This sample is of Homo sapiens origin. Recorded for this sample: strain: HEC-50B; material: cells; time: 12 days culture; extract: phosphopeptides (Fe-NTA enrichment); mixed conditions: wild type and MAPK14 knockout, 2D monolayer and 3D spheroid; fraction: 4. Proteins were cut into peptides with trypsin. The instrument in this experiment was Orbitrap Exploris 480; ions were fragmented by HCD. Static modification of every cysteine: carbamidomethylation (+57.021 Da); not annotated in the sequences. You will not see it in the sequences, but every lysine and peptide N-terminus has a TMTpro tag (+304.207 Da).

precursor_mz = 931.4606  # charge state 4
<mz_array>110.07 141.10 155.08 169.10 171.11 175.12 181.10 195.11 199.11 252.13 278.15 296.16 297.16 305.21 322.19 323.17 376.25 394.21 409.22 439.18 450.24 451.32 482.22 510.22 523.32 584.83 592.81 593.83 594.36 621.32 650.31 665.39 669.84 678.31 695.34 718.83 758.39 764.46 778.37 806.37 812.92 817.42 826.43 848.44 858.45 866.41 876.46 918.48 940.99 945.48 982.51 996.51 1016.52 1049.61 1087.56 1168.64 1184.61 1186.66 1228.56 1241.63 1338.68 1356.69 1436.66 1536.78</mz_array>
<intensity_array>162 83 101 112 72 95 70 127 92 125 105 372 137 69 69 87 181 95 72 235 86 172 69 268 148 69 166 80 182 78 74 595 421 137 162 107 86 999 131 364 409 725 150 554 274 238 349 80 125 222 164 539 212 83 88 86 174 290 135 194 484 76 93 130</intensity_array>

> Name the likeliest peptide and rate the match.
AFAAVPTSHPPEDAPAQPPTPGPAAS[Phospho]PEQLSFR - 98%

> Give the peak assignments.
110.07  imm. H
141.10  AP-CO internal
155.08  PG internal
169.10  AP internal
171.11  AV internal
175.12  y1
181.10  PT-H2O internal
195.11  PP internal
199.11  PT internal
252.13  PGP internal
278.15  PPT-H2O internal
296.16  PPT internal
297.16  PAQ internal
305.21  cleaved tag
322.19  y2
323.17  QPP internal
376.25  b1
394.21  PAQP internal
409.22  y3
439.18  PPED internal
450.24  PPTPG internal
510.22  PPEDA internal
523.32  b2
584.83  b9-H2O++
592.81  y11-H3PO4++
593.83  b9++
594.36  b3
621.32  y12-H3PO4++
665.39  b4
669.84  y13-H3PO4++
718.83  y13++
764.46  b5
812.92  b13++
817.42  y16-H3PO4++
848.44  b14++
858.45  y7-H2O
866.41  y16++
876.46  y7
945.48  y8-H3PO4
996.51  b17++
1016.52  y9-H3PO4
1087.56  y10-H3PO4
1168.64  b9-H2O
1184.61  y11-H3PO4
1186.66  b9
1241.63  y12-H3PO4
1338.68  y13-H3PO4
1436.66  y13
1536.78  y15-H3PO4

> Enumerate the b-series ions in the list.
b1, b2, b3, b4, b5, b9, b13, b14 and b17.

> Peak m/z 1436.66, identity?
That peak, m/z 1436.66, is y13: the last 13 residues (PGPAASPEQLSFR), charge 1+.

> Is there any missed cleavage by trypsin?
None were missed.

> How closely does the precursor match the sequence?
We calculate m/z 931.4598, so the error is +0.8 ppm.